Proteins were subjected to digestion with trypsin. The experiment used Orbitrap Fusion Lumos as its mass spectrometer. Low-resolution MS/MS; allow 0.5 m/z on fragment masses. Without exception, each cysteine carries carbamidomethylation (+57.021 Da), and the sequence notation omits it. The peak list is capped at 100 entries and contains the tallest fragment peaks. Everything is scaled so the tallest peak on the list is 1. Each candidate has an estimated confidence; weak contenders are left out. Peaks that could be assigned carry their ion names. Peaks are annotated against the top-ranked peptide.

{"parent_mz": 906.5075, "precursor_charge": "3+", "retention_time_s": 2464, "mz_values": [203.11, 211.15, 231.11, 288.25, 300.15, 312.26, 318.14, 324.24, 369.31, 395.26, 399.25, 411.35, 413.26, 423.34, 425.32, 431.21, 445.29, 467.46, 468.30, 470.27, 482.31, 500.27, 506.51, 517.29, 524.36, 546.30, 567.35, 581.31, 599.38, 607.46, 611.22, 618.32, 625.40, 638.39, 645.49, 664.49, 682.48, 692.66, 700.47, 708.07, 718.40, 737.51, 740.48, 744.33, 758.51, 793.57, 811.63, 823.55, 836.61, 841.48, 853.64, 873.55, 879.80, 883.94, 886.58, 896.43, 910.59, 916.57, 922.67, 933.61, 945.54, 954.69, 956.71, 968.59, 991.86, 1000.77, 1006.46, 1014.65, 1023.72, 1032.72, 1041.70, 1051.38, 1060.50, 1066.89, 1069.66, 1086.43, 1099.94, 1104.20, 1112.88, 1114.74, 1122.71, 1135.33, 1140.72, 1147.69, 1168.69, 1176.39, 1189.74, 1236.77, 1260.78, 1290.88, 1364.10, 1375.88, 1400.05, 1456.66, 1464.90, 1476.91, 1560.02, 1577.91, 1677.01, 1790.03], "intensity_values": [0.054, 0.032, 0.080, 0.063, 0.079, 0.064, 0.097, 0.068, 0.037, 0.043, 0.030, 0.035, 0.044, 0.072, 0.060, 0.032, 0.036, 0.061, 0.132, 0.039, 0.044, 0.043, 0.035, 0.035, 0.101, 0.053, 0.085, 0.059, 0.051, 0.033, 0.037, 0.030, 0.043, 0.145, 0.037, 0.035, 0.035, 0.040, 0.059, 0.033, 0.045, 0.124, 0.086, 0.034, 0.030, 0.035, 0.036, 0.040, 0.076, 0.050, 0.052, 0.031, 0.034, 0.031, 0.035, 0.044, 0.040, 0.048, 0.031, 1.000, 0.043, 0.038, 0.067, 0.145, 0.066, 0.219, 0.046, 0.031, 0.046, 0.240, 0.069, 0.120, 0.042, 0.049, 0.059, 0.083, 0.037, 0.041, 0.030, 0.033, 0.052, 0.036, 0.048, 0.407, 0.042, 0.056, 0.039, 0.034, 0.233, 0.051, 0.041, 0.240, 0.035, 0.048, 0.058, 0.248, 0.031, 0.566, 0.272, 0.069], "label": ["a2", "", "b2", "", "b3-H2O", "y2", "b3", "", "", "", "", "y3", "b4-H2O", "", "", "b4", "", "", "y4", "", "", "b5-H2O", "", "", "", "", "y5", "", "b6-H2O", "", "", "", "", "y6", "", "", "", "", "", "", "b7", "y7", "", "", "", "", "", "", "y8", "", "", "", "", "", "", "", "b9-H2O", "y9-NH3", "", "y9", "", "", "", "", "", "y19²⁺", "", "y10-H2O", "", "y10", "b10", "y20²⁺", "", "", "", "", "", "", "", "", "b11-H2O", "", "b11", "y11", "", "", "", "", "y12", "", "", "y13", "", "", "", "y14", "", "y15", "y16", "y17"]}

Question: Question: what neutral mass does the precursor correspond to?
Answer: Multiplying (m/z − 1.00728) by 3 gives a neutral mass of 2716.501 Da.

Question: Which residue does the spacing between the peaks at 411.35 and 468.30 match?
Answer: Gap 56.95: glycine (G), residue mass 57.02.

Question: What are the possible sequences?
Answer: TESLSVTPLLVTTDIDVPVVAVGVHR, probability 0.99